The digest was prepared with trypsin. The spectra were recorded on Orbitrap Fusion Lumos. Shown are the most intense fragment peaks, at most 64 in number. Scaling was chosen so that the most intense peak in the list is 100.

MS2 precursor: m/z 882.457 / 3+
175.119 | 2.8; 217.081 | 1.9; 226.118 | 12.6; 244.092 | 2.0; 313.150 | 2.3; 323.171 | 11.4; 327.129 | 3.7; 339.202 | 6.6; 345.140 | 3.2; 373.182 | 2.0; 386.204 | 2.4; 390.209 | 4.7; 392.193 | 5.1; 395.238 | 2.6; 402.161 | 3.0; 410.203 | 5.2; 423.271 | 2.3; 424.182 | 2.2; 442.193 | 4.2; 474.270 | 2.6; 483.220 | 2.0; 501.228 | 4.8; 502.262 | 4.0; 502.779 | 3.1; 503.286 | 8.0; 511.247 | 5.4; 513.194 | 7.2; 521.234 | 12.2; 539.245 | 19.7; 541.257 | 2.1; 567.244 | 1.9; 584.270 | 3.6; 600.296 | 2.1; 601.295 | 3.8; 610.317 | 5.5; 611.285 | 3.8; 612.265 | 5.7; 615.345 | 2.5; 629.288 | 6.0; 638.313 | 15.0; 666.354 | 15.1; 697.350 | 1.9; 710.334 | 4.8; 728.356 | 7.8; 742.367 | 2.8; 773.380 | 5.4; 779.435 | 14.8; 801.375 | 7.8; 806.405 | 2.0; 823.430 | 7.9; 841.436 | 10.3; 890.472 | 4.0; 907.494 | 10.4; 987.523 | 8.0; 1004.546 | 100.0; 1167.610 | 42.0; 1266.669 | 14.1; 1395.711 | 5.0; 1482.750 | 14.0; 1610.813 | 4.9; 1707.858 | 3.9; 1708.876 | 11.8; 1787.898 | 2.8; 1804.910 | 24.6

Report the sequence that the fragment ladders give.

Neutral mass 2644.349 Da (precursor m/z 882.457, 3+).

The y ladder begins at 19.018 (water plus a proton) and is read from the C-terminus:
y1 175.119: +156.101 = R
y3 390.209: +215.090 = possibly N + T, or Q + S (order not shown)
y4 503.286: +113.077 = L/I
y5 666.354: +163.068 = Y
y6 779.435: +113.081 = L/I
y7 907.494: +128.059 = Q
y8 1004.546: +97.052 = P
y9 1167.610: +163.064 = Y
y10 1266.669: +99.059 = V
y11 1395.711: +129.042 = E
y12 1482.750: +87.039 = S
y13 1610.813: +128.063 = Q
y14 1707.858: +97.045 = P
y15 1804.910: +97.052 = P
Taking the last y ion from MH+ leaves 840.45 = residues not identified by this step

From the N-terminus, the b series, with one proton (1.007) as its origin:
b2 244.092: +243.085 = possibly D + Q, or E + N, or G + W (order not shown)
b3 345.140: +101.048 = T
b 629.288: +284.148 = possibly Q + R (order not shown)
b 728.356: +99.068 = V
b 841.436: +113.080 = L/I

These singly charged ions give only part of the sequence: {243.085}T{284.148}VLPPQSEVYPQLYL{215.090}R. L is written for L/I.

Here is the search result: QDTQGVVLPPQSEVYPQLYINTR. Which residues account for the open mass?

243.085 = QD (calculated 243.086)
284.148 = QGV (calculated 284.148)
215.090 = NT (calculated 215.091)
Calculated mass 2644.350 Da; observed 2644.349 Da.

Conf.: firm, 99%
Fragment annotation:
y1+: 175.119
y3+: 390.209
y4+: 503.286
y5+: 666.354
y6+: 779.435
y7+: 907.494
y8+: 1004.546
y8++: 502.779
y9+: 1167.610
y10+: 1266.669
y11+: 1395.711
y12+: 1482.750
y13+: 1610.813
y14+: 1707.858
y15+: 1804.910
b2+: 244.092
b3+: 345.140
b6+: 629.288
b7+: 728.356
b8+: 841.436
y3-NH3+: 373.182
y7-NH3+: 890.472
y8-NH3+: 987.523
y15-NH3+: 1787.898
b3-H2O+: 327.129
b5-NH3+: 513.194
b6-H2O+: 611.285
b6-NH3+: 612.265
b7-H2O+: 710.334
b8-H2O+: 823.430
a6+: 601.295
internal DT: 217.081
internal PQ: 226.118
internal PQS: 313.150
internal PPQ: 323.171
internal PQL: 339.202
internal TQGV: 386.204
internal DTQG: 402.161
internal PPQS: 410.203
internal PQSE: 442.193
internal YPQL: 502.262
internal PPQSE: 539.245
internal PQSEV: 541.257
internal PQLYI: 615.345
internal PPQSEV: 638.313